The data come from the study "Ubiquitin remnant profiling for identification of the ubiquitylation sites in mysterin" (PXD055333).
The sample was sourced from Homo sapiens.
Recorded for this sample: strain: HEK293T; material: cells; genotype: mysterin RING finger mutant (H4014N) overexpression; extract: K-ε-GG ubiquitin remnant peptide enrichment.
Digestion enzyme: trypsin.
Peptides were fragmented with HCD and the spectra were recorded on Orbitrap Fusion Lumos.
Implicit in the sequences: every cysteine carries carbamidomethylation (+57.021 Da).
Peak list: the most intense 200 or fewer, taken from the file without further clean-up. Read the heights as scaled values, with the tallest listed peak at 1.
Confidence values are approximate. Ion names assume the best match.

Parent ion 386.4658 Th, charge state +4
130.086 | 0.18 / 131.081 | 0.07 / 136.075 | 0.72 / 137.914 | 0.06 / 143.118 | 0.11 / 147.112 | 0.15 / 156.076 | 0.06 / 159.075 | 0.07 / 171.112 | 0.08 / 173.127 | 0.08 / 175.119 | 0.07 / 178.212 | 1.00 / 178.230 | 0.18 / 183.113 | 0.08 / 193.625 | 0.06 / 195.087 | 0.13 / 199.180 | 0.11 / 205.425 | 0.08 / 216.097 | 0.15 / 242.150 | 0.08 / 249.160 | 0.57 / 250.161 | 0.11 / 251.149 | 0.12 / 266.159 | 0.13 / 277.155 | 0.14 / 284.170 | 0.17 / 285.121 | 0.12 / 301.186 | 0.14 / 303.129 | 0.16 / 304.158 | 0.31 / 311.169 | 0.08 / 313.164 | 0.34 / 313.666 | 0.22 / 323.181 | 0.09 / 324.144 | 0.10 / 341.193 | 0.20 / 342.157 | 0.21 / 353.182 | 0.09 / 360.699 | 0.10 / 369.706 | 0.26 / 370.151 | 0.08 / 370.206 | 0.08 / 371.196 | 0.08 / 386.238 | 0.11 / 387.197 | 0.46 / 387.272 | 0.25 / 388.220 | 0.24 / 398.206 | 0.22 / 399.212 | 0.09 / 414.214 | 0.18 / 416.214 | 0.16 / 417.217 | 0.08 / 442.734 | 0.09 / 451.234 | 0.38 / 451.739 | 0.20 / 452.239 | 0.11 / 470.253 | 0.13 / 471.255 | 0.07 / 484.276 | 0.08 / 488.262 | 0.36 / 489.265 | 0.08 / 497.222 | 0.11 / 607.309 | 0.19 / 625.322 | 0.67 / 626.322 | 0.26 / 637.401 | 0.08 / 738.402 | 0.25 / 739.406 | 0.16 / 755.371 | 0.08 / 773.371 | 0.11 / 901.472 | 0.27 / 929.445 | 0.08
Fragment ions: 147.112 y1, 284.170 y2, 341.193 y3, 488.262 y4, 625.322 y5, 313.164 y5^2+, 738.402 y6, 369.706 y6^2+, 901.472 y7, 451.234 y7^2+, 416.214 b5, 130.086 y1-NH3, 266.159 y2-H2O, 323.181 y3-H2O, 470.253 y4-H2O, 183.113 b2-H2O, 398.206 b5-H2O, 173.127 a2, 388.220 a5, 131.081 int. SA-CO, 143.118 int. GL-CO, 159.075 int. SA, 171.112 int. GL, 195.087 int. GH, 216.097 int. SAG, 242.150 int. AGL, 249.160 int. IY-CO, 251.149 int. LH, 277.155 int. IY, 303.129 int. SSAG, 342.157 int. HFG, 414.214 int. YLH, 136.075 immonium Y, 250.161 int. IY-CO isotope, 313.666 y5^2+ isotope, 370.206 y6^2+ isotope, 399.212 b5-H2O isotope, 417.217 b5 isotope, 451.739 y7^2+ isotope, 452.239 y7^2+ 2nd isotope, 471.255 y4-H2O isotope, 489.265 y4 isotope, 626.322 y5 isotope, 739.406 y6 isotope
Ranked matches:
#1 LSSAGLIYLHFGHK (prob. 0.99)
Modified residues: none | Molecular formula: C73H111N19O18 | Monoisotopic mass: 1541.8354 Da | Bonds covered: 8 of 13 | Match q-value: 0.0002 | From protein: MYG1 exonuclease (MYG1, Q9HB07) | Location: 129-142 | Protein's organism: Homo sapiens